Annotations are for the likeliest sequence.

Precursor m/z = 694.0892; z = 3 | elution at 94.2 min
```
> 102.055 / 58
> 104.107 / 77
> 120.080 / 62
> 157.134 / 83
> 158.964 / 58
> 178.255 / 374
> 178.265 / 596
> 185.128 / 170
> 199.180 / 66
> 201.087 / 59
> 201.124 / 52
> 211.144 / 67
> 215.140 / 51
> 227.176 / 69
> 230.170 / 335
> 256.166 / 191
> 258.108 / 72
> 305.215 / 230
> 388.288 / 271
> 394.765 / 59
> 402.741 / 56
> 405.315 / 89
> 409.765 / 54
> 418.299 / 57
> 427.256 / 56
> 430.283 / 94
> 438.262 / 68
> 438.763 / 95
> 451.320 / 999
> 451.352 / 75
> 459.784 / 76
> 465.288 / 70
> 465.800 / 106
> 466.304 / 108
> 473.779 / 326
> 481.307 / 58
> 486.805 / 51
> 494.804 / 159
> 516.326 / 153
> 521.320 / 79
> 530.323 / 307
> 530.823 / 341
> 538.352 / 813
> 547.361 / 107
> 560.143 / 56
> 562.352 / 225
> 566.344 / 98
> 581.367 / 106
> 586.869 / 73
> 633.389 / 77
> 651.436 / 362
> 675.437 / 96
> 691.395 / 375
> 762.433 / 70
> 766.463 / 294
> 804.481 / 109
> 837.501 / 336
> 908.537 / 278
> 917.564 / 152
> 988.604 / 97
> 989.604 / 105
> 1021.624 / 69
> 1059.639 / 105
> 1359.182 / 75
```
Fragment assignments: 451.320 [y1 +K(+304.21)], 538.352 [y2 +S], 651.436 [y3 +L], 766.463 [y4 +D], 837.501 [y5 +A], 908.537 [y6 +A], 1021.624 [y7 +I], 562.352 [b2 +EK(+304.21)], 691.395 [b3 +E], 804.481 [b4 +I], 402.741 [b4²⁺], 917.564 [b5 +L], 988.604 [b6 +A], 494.804 [b6²⁺], 1059.639 [b7 +A], 530.323 [b7²⁺], 586.869 [b8²⁺ +I], 102.055 [a1], 157.134 [int LA-CO], 185.128 [int LA], 199.180 [int IL-CO], 201.124 [int LS], 227.176 [int IL], 256.166 [int LAA], 258.108 [int AAD], 427.256 [int EILA], 675.437 [int K(+304.21)EI], 305.215 [tag ion], 530.823 [b7²⁺ isotope], 989.604 [b6 isotope]
Rank 1: EK(+304.21)EILAAIAADLSK(+304.21) 95%
Modified residues: a TMTpro tag on K2 and a TMTpro tag on K14
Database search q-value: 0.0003
Residues whose order the peaks leave open: E1-K2

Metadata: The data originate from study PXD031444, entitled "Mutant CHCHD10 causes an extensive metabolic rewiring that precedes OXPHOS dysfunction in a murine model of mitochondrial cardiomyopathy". The sample analysed here came from Mus musculus. Sample details: material: heart. Enzyme: trypsin. Instrument and fragmentation method: Orbitrap Fusion Lumos, HCD.